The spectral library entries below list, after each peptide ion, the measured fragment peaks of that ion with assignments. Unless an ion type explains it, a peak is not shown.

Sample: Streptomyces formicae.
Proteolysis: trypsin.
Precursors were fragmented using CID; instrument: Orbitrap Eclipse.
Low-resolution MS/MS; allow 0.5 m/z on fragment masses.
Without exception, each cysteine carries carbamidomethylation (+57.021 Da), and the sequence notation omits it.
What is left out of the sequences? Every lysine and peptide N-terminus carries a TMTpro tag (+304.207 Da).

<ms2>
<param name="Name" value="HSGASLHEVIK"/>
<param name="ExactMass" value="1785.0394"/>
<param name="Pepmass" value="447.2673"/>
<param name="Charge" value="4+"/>
<msms>
<pt x="332.3" RelativeIntensity="16.4" ion="y3++ or b7+++"/>
<pt x="375.2" RelativeIntensity="55.1" ion="b8+++"/>
<pt x="408.4" RelativeIntensity="100.0" ion="b9+++"/>
<pt x="451.3" RelativeIntensity="37.5" ion="y1"/>
<pt x="452.3" RelativeIntensity="5.0" ion="y1 isotope"/>
<pt x="564.4" RelativeIntensity="65.8" ion="y2"/>
<pt x="611.7" RelativeIntensity="13.0" ion="b9++"/>
<pt x="663.5" RelativeIntensity="15.1" ion="y3"/>
<pt x="664.3" RelativeIntensity="3.0" ion="y3 isotope"/>
<pt x="672.9" RelativeIntensity="8.2" ion="y10++"/>
</msms>
</ms2>
Confidence: 99%